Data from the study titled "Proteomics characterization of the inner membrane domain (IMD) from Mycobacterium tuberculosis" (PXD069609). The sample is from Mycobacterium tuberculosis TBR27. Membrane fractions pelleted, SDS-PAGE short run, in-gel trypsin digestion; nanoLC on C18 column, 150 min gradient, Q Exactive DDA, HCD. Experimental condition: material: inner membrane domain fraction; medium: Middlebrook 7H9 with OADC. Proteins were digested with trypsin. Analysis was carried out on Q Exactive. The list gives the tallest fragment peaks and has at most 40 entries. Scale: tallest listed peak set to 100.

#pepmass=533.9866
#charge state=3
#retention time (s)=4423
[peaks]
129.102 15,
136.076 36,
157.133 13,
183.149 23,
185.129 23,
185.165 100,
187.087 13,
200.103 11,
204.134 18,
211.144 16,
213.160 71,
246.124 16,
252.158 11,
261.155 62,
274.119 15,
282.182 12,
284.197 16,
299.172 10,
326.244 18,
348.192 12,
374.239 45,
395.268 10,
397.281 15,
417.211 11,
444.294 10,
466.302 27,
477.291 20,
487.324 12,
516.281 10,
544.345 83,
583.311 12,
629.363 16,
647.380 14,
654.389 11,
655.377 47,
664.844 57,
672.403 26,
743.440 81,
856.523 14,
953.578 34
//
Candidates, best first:
1) IVIAYSPLAQGLLGGK [99%]
Modified residues: none
Formula: C75H126N18O20
Explained intensity: 81%
Bond coverage: 12 of 15
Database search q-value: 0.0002
Organism: Mycobacterium tuberculosis
Fragment matches: 185.165 [a2], 544.345 [y6], 743.440 [y8], 213.160 [b2], 261.155 [y3], 655.377 [y7-NH3], 374.239 [y4], 136.076 [immonium Y], 953.578 [y10], 672.403 [y7], 185.129 [int. IA], 183.149 [int. PL-CO], 477.291 [y10++], 326.244 [b3], 204.134 [y2], 629.363 [b6-H2O], 211.144 [int. PL], 284.197 [int. VIA], 129.102 [y1-H2O], 397.281 [b4], 856.523 [y9], 647.380 [b6], 157.133 [int. IA-CO], 487.324 [y5], 348.192 [int. IAY], 282.182 [int. PLA], 200.103 [int. AQ], 299.172 [int. QGL]